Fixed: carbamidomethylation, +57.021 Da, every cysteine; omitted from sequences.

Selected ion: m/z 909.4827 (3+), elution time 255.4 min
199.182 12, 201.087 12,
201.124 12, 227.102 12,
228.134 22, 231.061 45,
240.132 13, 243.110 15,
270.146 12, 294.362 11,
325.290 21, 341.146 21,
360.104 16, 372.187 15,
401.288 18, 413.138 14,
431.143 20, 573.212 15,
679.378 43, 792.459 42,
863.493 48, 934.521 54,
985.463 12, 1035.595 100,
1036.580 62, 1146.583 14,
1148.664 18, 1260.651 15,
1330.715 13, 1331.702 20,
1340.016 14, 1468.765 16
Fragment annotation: y9 (1035.60); y8 (934.52); y7 (863.49); y5 (679.38); y6 (792.46); internal LN (228.13); internal NPE (341.15); y10 (1148.66); y3 (401.29); b4 (372.19); b3-H2O (240.13); internal SL (201.12); internal PE (227.10)
Top hit: GSLNPENPVQVSIN(deam)QLTAAIYDLLR
Assignment confidence: speculative, 25%
Runners-up: GSLNPEN(deam)PVQVSINQLTAAIYDLLR (speculative, 20%); GSLNPENPVQ(deam)VSINQLTAAIYDLLR (speculative, 20%); GSLNPENPVQVSINQ(deam)LTAAIYDLLR (speculative, 20%); anything else (speculative, 15%)
The doubt is over which residue is modified.
Taxon: Homo sapiens
Observed mass: 2725.426 Da

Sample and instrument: The sample derives from Homo sapiens. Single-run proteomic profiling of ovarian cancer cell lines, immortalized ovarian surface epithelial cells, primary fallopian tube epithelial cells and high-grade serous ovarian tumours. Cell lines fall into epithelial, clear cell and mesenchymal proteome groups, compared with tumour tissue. Experimental condition: material: cell line; strain: HEYA8. Protease used: trypsin. Precursor fragmentation: HCD.